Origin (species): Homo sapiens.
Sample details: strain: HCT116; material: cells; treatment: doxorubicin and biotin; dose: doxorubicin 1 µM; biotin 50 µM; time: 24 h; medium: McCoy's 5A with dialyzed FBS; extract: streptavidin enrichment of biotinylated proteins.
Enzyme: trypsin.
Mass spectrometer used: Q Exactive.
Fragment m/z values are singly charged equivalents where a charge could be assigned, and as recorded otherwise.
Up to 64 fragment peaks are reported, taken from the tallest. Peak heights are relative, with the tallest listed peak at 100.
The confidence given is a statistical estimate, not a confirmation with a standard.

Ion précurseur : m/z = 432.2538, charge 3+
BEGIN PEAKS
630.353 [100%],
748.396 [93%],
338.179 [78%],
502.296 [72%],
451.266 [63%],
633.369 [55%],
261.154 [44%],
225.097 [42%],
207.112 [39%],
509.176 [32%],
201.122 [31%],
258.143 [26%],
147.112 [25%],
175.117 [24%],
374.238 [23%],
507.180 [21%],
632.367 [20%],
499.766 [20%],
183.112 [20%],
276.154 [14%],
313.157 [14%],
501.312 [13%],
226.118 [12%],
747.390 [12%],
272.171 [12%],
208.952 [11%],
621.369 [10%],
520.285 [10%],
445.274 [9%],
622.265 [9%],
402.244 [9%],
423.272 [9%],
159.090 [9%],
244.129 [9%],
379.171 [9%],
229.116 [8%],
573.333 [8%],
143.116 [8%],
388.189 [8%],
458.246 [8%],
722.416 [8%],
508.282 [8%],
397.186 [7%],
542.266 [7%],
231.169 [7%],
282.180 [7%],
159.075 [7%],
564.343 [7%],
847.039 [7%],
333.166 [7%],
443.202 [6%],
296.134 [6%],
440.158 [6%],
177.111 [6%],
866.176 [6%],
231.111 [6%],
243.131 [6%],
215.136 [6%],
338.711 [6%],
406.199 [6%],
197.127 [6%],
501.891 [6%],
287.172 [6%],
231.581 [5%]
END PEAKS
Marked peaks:
147.11 → y1
159.08 → internal TG
197.13 → internal LT-H2O
215.14 → internal LT
225.10 → b2
244.13 → y2-NH3
261.15 → y2
287.17 → y6++
338.18 → b3
374.24 → y3
423.27 → a4
445.27 → y4
451.27 → b4
502.30 → y5
564.34 → b5
573.33 → y6
630.35 → y7
722.42 → b7
Proposed sequence: SHLILTGAGALNK [high]
Mods: none | Formula: C57H99N17O17 | Calculated mass: 1293.7405 Da | Mass error: -0.7 ppm | Matched intensity: 44% | Bonds covered: 11 of 12 | Protein: Acetyl-CoA carboxylase 1 (ACACA, Q13085) | Position in protein: 1844-1856 | Species: Homo sapiens | Peptide ends: one end was not made by the enzyme | Residues whose order the peaks leave open: S1-H2